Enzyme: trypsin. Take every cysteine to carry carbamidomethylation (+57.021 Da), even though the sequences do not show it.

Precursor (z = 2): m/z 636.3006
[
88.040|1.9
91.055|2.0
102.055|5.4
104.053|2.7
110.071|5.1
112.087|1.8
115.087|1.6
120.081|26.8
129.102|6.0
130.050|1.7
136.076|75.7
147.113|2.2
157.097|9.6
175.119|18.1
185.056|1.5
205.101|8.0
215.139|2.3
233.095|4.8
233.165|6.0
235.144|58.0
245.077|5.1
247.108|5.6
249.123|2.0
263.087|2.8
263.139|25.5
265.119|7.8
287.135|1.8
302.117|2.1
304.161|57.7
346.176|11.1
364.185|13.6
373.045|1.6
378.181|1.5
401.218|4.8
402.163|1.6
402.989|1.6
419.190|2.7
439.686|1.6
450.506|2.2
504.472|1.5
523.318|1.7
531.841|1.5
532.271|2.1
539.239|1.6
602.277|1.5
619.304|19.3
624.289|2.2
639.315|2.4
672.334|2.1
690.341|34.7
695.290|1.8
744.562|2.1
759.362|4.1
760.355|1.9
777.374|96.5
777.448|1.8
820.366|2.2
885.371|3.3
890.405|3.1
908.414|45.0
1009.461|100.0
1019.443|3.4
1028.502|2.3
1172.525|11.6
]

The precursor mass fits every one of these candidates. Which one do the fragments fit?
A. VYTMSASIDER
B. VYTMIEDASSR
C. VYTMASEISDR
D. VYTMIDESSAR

VYTMSASIDER, labeled A. Count of matched b and y ions: 12 for A, 7 for B, 8 for C and 7 for D.

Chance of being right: 99%
Fragment assignments:
imm(D): 88.040
imm(E): 102.055
imm(M): 104.053
imm(R-NH3): 112.087
imm(Y): 136.076
y1: 175.119
int(TM-CO): 205.101
int(TM): 233.095
a2: 235.144
int(DE): 245.077
int(YT-H2O): 247.108
b2: 263.139
int(YT): 265.119
y2-NH3: 287.135
y2: 304.161
b3-H2O: 346.176
b3: 364.185
y3-NH3: 402.163
y3: 419.190
y4: 532.271
y5-NH3: 602.277
y5: 619.304
y6-H2O: 672.334
y6: 690.341
y7-H2O: 759.362
y7: 777.374
y8-H2O: 890.405
y8: 908.414
y9: 1009.461
y10: 1172.525